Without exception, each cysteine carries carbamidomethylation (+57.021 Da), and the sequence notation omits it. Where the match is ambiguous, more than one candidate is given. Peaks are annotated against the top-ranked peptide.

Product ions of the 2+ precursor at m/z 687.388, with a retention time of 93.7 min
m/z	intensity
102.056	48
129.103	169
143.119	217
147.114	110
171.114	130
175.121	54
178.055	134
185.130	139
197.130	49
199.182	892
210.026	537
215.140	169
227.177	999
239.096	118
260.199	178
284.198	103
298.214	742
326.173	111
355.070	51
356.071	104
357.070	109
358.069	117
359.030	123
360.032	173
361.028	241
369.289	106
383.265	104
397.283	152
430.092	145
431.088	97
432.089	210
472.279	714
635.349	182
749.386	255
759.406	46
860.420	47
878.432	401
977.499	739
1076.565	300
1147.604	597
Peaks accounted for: 147.114 y1 +K | 260.199 y2 +L | 472.279 y4 +PD | 635.349 y5 +Y | 749.386 y6 +N | 878.432 y7 +E | 977.499 y8 +V | 1076.565 y9 +V | 1147.604 y10 +A | 227.177 b2 +LL | 298.214 b3 +A | 397.283 b4 +V | 129.103 y1-H2O | 860.420 y7-H2O | 199.182 a2 | 369.289 a4 | 143.119 AV-CO internal | 171.114 AV internal | 185.130 LA internal | 284.198 LAV internal | 326.173 PDL internal | 383.265 LAVV internal | 102.056 E immonium
Peptide call: LLAVVENYPDLK
Reliability: high
Next best: n/a
Mods: none | Monoisotopic mass: 1372.7602 Da | Backbone bonds with an ion: 9 of 11 | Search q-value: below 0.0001 | Neutral mass: 1372.761 Da | Order taken from the database: P9-D10

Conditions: Proteins were cut into peptides with trypsin. The instrument was Q Exactive.